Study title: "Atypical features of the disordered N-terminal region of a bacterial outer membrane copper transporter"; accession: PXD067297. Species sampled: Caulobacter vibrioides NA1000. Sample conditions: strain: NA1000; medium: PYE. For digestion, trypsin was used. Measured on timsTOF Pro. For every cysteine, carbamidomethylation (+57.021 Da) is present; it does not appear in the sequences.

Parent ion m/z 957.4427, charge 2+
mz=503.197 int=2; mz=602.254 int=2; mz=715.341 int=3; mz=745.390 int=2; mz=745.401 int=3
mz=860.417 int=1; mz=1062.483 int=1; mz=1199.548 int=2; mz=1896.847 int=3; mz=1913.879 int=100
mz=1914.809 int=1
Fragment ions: 745.401 = y6; 860.417 = y7; 1062.483 = y9; 1199.548 = y10; 503.197 = b5; 602.254 = b6; 715.341 = b7; 1913.879 = parent
Candidate: N[Deamidated]GACVVIHSDDPIMTQR - 0.80; something unlisted - 0.20
Measured neutral mass: 1912.871 Da